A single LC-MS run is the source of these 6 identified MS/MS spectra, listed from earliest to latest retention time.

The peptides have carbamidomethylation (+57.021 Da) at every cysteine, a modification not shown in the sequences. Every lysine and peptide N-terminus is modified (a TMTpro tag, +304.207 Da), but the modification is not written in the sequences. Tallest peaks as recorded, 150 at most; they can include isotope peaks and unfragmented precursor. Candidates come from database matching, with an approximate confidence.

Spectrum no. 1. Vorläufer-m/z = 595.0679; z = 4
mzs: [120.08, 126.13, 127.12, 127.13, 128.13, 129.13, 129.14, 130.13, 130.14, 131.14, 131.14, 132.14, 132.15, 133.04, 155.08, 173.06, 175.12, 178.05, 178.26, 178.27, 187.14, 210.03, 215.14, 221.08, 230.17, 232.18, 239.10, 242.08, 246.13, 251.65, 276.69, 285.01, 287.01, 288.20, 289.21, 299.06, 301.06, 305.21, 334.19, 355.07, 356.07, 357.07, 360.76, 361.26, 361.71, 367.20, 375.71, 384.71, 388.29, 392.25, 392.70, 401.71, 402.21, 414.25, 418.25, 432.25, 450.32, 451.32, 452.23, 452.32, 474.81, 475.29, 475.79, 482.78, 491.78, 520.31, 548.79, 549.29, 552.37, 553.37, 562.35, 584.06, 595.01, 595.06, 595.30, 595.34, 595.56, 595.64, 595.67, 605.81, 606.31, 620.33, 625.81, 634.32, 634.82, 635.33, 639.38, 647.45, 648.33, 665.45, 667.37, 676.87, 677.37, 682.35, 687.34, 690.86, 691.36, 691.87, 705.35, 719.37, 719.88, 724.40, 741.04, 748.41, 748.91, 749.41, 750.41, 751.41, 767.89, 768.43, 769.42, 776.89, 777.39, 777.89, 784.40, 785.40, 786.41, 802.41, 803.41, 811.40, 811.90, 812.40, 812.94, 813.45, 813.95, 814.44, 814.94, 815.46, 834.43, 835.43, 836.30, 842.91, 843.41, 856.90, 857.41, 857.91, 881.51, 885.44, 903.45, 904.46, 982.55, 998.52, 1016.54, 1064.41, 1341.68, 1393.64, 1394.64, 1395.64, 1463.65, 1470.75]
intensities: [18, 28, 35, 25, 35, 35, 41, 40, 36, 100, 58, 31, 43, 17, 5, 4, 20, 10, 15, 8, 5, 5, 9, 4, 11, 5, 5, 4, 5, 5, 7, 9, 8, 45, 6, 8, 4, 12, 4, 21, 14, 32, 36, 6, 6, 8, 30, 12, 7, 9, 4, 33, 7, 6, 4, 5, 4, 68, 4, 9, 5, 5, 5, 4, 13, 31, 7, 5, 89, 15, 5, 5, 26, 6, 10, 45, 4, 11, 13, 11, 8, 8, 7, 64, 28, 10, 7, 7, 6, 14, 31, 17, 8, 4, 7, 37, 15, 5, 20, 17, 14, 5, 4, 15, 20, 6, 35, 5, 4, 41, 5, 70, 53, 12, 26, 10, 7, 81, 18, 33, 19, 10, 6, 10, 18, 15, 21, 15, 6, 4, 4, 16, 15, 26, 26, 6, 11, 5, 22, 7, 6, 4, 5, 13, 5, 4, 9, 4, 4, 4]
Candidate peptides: {"GSSQREFNGLGDCLTK": 0.99}
Formula: C88[13C]14H167N25[15N]4O33S | Calculated mass: 2376.2353 Da | Share of listed intensity explained: 47% | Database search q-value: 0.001 | Observed mass: 2376.242 Da
Ions assigned:
- 120.08: F immonium
- 126.13: tag reporter
- 127.12: tag reporter
- 127.13: tag reporter
- 128.13: tag reporter
- 129.13: tag reporter
- 129.14: tag reporter
- 130.13: tag reporter
- 130.14: tag reporter
- 131.14: tag reporter
- 131.14: tag reporter
- 132.14: tag reporter
- 132.15: tag reporter
- 133.04: C(cam) immonium
- 276.69: y2++
- 305.21: tag ion
- 451.32: y1
- 452.32: y1 M+1
- 548.79: b7++
- 549.29: b7++ M+1
- 552.37: y2
- 553.37: y2 M+1
- 605.81: b8++
- 606.31: b8++ M+1
- 625.81: b9-NH3++
- 634.32: b9++
- 634.82: b9++ M+1
- 635.33: b9++ M+2
- 647.45: y3-H2O
- 665.45: y3
- 682.35: b10-NH3++
- 690.86: b10++
- 691.36: b10++ M+1
- 691.87: b10++ M+2
- 719.37: b11++
- 719.88: b11++ M+1
- 767.89: b12-H2O++
- 776.89: b12++
- 777.39: b12++ M+1
- 777.89: b12++ M+2
- 856.90: b13++
- 857.41: b13++ M+1
- 857.91: b13++ M+2

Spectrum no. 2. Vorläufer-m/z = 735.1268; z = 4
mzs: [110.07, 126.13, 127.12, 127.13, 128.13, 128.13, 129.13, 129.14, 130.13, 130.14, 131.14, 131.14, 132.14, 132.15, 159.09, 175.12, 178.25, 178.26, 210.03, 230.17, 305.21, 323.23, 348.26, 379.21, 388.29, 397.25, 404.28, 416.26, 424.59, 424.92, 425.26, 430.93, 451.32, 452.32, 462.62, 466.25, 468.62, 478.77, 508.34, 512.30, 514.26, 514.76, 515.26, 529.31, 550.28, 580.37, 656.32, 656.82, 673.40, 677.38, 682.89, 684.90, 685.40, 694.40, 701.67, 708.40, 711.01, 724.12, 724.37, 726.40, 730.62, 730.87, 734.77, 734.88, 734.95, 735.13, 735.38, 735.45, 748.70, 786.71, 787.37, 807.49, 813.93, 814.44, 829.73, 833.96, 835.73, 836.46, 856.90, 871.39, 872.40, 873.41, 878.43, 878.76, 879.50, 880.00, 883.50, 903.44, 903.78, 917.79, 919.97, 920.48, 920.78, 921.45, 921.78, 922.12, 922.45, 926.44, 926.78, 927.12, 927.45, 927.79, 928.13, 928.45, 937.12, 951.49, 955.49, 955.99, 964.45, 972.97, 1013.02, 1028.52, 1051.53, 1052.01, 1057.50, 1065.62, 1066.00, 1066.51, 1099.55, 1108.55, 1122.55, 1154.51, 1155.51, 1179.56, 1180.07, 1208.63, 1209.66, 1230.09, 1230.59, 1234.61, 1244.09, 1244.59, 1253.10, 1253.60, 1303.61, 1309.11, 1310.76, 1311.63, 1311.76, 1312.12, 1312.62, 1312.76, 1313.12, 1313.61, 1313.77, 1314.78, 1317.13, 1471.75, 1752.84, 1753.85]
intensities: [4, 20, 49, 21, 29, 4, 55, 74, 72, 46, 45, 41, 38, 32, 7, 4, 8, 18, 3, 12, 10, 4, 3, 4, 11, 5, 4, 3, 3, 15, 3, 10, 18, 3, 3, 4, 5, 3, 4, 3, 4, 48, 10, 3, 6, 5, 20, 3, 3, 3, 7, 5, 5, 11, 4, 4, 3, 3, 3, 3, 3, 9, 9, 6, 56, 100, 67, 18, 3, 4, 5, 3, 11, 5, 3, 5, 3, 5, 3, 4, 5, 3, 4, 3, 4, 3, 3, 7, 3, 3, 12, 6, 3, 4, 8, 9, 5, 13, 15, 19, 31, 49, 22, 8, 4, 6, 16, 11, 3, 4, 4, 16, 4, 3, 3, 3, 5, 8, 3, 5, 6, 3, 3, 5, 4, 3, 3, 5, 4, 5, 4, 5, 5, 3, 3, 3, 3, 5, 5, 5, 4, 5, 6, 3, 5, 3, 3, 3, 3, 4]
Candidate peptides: {"RYTMGDAPDFDRSQWLNEK": 0.99}
Formula: C117[13C]14H199N31[15N]4O39S | Calculated mass: 2936.4736 Da | Share of listed intensity explained: 63% | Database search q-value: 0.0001 | Observed mass: 2936.478 Da
Ions assigned:
- 126.13: tag reporter
- 127.12: tag reporter
- 127.13: tag reporter
- 128.13: tag reporter
- 128.13: tag reporter
- 129.13: tag reporter
- 129.14: tag reporter
- 130.13: tag reporter
- 130.14: tag reporter
- 131.14: tag reporter
- 131.14: tag reporter
- 132.14: tag reporter
- 132.15: tag reporter
- 159.09: W immonium
- 305.21: tag ion
- 451.32: y1
- 452.32: y1 M+1
- 514.76: b6++
- 515.26: internal SQWL
- 550.28: b7++
- 580.37: y2
- 656.32: b9++
- 656.82: b9++ M+1
- 677.38: y3-NH3
- 682.89: y8++
- 694.40: y3
- 708.40: b3-NH3
- 711.01: b15+++
- 730.62: parent-H2O++++
- 730.87: parent-NH3++++
- 735.13: parent++++
- 735.38: parent++++ M+1
- 748.70: b16+++
- 786.71: b17+++
- 787.37: b11++
- 807.49: y4
- 813.93: y10++
- 814.44: y10++ M+1
- 829.73: b18+++
- 856.90: b12-NH3++
- 919.97: y12++
- 920.48: y12++ M+1
- 955.49: y13++
- 955.99: y13++ M+1
- 964.45: b14-NH3++
- 972.97: b14++
- 1028.52: b6
- 1057.50: b15-NH3++
- 1066.00: b15++
- 1099.55: b7
- 1122.55: b16++
- 1179.56: b17++
- 1180.07: b17++ M+1
- 1230.09: y18-H2O++
- 1230.59: y18-H2O++ M+1
- 1244.09: b18++
- 1244.59: b18++ M+1
- 1311.63: b9
- 1312.62: b9 M+1

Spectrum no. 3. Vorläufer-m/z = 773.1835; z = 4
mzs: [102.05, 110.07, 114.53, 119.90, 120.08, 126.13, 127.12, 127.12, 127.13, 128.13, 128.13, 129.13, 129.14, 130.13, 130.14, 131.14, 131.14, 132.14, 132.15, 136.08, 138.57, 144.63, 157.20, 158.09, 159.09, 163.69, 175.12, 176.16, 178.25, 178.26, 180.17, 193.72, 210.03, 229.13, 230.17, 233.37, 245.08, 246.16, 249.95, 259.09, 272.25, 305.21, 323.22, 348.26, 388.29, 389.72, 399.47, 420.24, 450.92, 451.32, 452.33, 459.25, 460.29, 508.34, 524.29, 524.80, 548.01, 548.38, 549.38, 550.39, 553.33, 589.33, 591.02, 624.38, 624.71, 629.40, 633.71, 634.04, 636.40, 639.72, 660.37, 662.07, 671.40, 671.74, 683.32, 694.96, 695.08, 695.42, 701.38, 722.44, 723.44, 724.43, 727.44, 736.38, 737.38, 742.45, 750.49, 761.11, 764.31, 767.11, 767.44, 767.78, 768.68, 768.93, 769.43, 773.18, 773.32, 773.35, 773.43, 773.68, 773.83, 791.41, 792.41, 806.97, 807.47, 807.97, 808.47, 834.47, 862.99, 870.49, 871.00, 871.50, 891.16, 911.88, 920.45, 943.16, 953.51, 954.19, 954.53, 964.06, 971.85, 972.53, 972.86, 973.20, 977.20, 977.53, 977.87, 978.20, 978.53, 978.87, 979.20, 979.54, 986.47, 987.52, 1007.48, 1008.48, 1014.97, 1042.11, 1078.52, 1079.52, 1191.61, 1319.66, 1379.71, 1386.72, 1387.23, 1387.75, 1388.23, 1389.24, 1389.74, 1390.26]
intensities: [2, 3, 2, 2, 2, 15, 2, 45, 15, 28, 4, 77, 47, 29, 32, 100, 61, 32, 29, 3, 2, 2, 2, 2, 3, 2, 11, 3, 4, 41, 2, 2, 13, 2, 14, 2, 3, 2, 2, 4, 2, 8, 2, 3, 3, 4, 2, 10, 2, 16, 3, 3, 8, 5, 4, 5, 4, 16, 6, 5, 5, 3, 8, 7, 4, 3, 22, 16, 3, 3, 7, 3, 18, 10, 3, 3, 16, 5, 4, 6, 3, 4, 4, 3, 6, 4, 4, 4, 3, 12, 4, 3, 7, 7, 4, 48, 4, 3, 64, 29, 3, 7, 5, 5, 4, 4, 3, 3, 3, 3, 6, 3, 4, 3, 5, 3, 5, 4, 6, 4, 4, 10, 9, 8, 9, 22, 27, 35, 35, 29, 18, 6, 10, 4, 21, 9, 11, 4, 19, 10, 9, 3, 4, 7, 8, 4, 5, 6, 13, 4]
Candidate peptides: {"DQKKTQEQLASEMAELTAR": 0.99}
Formula: C113[13C]21H228N30[15N]6O43S | Calculated mass: 3088.7008 Da | Share of listed intensity explained: 60% | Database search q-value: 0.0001 | Observed mass: 3088.705 Da
Ions assigned:
- 102.05: E immonium
- 126.13: tag reporter
- 127.12: tag reporter
- 127.12: tag reporter
- 127.13: tag reporter
- 128.13: tag reporter
- 128.13: tag reporter
- 129.13: tag reporter
- 129.14: tag reporter
- 130.13: tag reporter
- 130.14: tag reporter
- 131.14: tag reporter
- 131.14: tag reporter
- 132.14: tag reporter
- 132.15: tag reporter
- 158.09: y1-NH3
- 175.12: y1
- 229.13: y2-NH3
- 246.16: y2
- 305.21: tag ion
- 420.24: b1
- 460.29: y4
- 548.01: b6+++
- 589.33: y5
- 591.02: b7+++
- 633.71: b8+++
- 634.04: b8+++ M+1
- 660.37: y6
- 671.40: b9+++
- 671.74: b9+++ M+1
- 695.08: b10+++
- 695.42: b10+++ M+1
- 767.11: b12+++
- 767.44: b12+++ M+1
- 767.78: b12+++ M+2
- 768.68: parent-H2O++++
- 768.93: parent-NH3++++
- 773.18: parent++++
- 773.43: parent++++ M+1
- 773.68: parent++++ M+2
- 791.41: y7
- 792.41: y7 M+1
- 834.47: b14+++
- 920.45: y8
- 1007.48: y9
- 1008.48: y9 M+1
- 1042.11: b10++
- 1078.52: y10
- 1079.52: y10 M+1
- 1191.61: y11
- 1319.66: y12

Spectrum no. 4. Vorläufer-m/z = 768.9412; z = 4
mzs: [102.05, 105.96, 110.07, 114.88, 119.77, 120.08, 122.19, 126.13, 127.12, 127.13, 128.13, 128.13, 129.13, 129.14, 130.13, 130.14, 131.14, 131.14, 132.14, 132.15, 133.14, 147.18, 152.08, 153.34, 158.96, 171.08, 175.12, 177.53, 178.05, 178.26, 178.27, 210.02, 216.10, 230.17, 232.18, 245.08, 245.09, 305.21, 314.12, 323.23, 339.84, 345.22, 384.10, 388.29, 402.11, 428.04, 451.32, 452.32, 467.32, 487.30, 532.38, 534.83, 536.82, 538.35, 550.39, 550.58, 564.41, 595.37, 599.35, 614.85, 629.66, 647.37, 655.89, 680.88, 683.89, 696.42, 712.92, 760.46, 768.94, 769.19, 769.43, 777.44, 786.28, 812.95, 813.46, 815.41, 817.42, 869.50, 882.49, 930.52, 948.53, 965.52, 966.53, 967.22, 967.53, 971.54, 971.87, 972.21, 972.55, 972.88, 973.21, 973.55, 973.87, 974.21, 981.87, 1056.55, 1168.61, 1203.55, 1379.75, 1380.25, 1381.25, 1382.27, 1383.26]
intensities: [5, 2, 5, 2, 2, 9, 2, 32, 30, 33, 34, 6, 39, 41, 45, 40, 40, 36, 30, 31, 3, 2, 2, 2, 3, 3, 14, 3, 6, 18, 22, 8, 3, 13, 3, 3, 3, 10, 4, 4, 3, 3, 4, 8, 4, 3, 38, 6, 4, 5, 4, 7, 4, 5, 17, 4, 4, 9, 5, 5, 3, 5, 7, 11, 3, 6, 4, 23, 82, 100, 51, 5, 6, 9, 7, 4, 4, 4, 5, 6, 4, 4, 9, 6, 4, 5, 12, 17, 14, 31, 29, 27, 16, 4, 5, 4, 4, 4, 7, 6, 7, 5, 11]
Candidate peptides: {"KTTEELNEALSAKEEIAQR": 0.99}
Formula: C114[13C]21H229N29[15N]6O44 | Calculated mass: 3071.7284 Da | Share of listed intensity explained: 54% | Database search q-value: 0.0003 | Observed mass: 3071.736 Da
Ions assigned:
- 102.05: E immonium
- 126.13: tag reporter
- 127.12: tag reporter
- 127.13: tag reporter
- 128.13: tag reporter
- 128.13: tag reporter
- 129.13: tag reporter
- 129.14: tag reporter
- 130.13: tag reporter
- 130.14: tag reporter
- 131.14: tag reporter
- 131.14: tag reporter
- 132.14: tag reporter
- 132.15: tag reporter
- 133.14: tag reporter
- 175.12: y1
- 305.21: tag ion
- 487.30: y4
- 534.83: b4++
- 599.35: b5++
- 655.89: b6++
- 712.92: b7++
- 768.94: parent++++
- 769.19: parent++++ M+1
- 777.44: b8++
- 812.95: b9++
- 813.46: b9++ M+1
- 869.50: b10++
- 948.53: b12++
- 1168.61: y18++

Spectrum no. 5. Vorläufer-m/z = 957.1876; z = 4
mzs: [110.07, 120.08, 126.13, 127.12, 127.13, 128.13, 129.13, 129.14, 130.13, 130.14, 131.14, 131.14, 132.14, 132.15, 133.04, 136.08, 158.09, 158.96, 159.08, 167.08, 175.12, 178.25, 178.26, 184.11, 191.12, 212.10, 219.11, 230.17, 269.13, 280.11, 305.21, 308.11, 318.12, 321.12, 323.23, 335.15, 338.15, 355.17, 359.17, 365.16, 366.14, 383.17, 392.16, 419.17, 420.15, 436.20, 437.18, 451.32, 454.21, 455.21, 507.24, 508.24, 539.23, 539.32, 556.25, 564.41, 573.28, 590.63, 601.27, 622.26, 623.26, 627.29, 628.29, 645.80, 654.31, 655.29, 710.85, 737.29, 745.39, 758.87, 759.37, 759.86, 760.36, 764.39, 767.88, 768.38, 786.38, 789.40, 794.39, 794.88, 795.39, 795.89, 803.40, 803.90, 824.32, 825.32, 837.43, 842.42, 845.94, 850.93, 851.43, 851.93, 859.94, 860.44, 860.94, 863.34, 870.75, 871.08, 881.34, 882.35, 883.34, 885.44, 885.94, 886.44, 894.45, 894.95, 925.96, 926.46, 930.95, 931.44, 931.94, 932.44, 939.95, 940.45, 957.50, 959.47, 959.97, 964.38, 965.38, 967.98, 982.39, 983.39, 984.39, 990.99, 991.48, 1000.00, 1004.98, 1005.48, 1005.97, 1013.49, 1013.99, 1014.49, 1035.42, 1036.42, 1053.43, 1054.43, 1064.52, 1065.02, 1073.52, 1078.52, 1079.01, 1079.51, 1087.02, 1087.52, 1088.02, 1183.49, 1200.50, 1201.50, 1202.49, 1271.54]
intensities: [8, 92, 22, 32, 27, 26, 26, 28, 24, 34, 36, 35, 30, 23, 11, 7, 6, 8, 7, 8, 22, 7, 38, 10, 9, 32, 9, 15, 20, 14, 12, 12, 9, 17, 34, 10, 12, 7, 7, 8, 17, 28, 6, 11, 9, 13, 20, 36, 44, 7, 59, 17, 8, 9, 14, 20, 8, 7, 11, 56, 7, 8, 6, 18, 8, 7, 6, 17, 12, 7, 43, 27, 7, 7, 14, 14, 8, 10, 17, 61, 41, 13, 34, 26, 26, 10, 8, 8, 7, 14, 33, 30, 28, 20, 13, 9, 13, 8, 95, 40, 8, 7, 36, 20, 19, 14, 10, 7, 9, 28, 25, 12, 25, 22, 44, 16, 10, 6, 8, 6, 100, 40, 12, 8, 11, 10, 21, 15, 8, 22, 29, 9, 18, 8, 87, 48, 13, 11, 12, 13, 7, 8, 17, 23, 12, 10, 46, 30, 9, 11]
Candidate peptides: {"QTFTGHESDINAICFFPNGNAFATGSDDATCR": 0.99}
Formula: C157[13C]7H242N44[15N]2O56S2 | Calculated mass: 3824.7120 Da | Share of listed intensity explained: 76% | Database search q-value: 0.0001 | Observed mass: 3824.721 Da
Ions assigned:
- 110.07: H immonium
- 120.08: F immonium
- 126.13: tag reporter
- 127.12: tag reporter
- 127.13: tag reporter
- 128.13: tag reporter
- 129.13: tag reporter
- 129.14: tag reporter
- 130.13: tag reporter
- 130.14: tag reporter
- 131.14: tag reporter
- 131.14: tag reporter
- 132.14: tag reporter
- 132.15: tag reporter
- 133.04: C(cam) immonium
- 158.09: y1-NH3
- 159.08: internal TG
- 175.12: y1
- 184.11: internal PN-CO
- 191.12: internal AF-CO
- 212.10: internal PN
- 219.11: internal AF
- 269.13: internal PNG
- 280.11: internal CF-CO
- 305.21: tag ion
- 308.11: internal CF
- 318.12: y2-NH3
- 335.15: y2
- 359.17: internal FPN
- 383.17: internal PNGN
- 419.17: y3-NH3
- 436.20: y3
- 454.21: internal PNGNA
- 455.21: internal PNGNA M+1
- 507.24: y4
- 508.24: y4 M+1
- 601.27: internal PNGNAF
- 622.26: y5
- 623.26: y5 M+1
- 645.80: b9-NH3++
- 654.31: b9++
- 710.85: b10++
- 737.29: y6
- 758.87: b11-H2O++
- 759.37: b11-NH3++
- 759.86: b11-NH3++ M+1
- 760.36: b11-NH3++ M+2
- 767.88: b11++
- 768.38: b11++ M+1
- 794.39: b12-H2O++
- 794.88: b12-NH3++
- 795.39: b12-NH3++ M+1
- 795.89: b12-NH3++ M+2
- 803.40: b12++
- 803.90: b12++ M+1
- 824.32: y7
- 825.32: y7 M+1
- 850.93: b13-H2O++
- 851.43: b13-NH3++
- 851.93: b13-NH3++ M+1
- 859.94: b13++
- 860.44: b13++ M+1
- 860.94: b13++ M+2
- 863.34: y8-H2O
- 881.34: y8
- 882.35: y8 M+1
- 883.34: y8 M+2
- 930.95: b14-H2O++
- 931.44: b14-NH3++
- 931.94: b14-NH3++ M+1
- 932.44: b14-NH3++ M+2
- 939.95: b14++
- 940.45: b14++ M+1
- 964.38: y9-H2O
- 982.39: y9
- 983.39: y9 M+1
- 984.39: y9 M+2
- 1004.98: b15-NH3++
- 1005.48: b15-NH3++ M+1
- 1013.49: b15++
- 1013.99: b15++ M+1
- 1014.49: b15++ M+2
- 1035.42: y10-H2O
- 1036.42: y10-H2O M+1
- 1053.43: y10
- 1054.43: y10 M+1
- 1087.02: b16++
- 1087.52: b16++ M+1
- 1088.02: b16++ M+2
- 1200.50: y11
- 1201.50: y11 M+1
- 1202.49: y11 M+2
- 1271.54: y12

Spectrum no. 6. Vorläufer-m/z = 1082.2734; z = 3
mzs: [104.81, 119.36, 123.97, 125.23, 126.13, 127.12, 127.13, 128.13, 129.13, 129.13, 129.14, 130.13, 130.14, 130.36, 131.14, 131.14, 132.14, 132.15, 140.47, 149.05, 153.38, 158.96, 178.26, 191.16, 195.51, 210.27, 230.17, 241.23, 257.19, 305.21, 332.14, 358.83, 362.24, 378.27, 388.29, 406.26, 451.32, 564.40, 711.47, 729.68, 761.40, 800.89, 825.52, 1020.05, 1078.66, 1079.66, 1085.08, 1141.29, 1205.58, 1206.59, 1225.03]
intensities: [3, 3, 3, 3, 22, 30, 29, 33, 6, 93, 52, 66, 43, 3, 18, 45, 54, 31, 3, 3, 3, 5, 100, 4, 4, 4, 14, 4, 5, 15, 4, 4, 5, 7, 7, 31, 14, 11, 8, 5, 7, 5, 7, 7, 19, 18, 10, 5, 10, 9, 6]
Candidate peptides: {"TPEEESIDWTKIEPGVNFLK": 0.90}
Formula: C130[13C]21H237N27[15N]6O44 | Calculated mass: 3243.7849 Da | Share of listed intensity explained: 75% | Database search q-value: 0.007 | Observed mass: 3243.798 Da
Ions assigned:
- 126.13: tag reporter
- 127.12: tag reporter
- 127.13: tag reporter
- 128.13: tag reporter
- 129.13: tag reporter
- 129.13: tag reporter
- 129.14: tag reporter
- 130.13: tag reporter
- 130.14: tag reporter
- 131.14: tag reporter
- 131.14: tag reporter
- 132.14: tag reporter
- 132.15: tag reporter
- 305.21: tag ion
- 378.27: a1
- 406.26: b1
- 451.32: y1
- 564.40: y2
- 711.47: y3
- 761.40: b4
- 825.52: y4
- 1078.66: y7
- 1079.66: y7 M+1
- 1205.58: b8
- 1206.59: b8 M+1

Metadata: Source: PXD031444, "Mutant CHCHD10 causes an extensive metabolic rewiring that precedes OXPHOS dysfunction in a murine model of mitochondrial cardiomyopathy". The sample comes from Mus musculus. Recorded for this sample: material: heart. Digestion: trypsin. Instrument: Orbitrap Fusion Lumos, HCD.